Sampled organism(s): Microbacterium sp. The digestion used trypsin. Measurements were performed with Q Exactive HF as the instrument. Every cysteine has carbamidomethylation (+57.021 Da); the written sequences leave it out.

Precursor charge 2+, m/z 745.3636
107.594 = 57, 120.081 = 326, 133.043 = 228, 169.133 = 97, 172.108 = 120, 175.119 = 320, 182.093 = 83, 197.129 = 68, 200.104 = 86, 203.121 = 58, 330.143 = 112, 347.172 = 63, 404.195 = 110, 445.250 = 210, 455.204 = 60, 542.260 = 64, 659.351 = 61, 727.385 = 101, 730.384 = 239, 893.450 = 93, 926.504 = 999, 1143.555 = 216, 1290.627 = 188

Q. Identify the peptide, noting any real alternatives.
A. QAFGCPVAVDNGVR
Conf.: 99%

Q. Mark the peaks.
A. 175.12: y1; 445.25: y4; 659.35: y6; 730.38: y7; 926.50: y9; 1143.56: y11; 1290.63: y12; 200.10: b2; 347.17: b3; 404.20: b4; 182.09: b2-H2O; 330.14: b3-NH3; 172.11: a2; 169.13: internal PV-CO; 197.13: internal PV; 120.08: imm. F; 133.04: imm. C(cam)

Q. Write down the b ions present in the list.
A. b2, b3 and b4.

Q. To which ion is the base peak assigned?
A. m/z: 926.504 | Ion: y9 | Description: the last 9 residues (PVAVDNGVR), charge 1+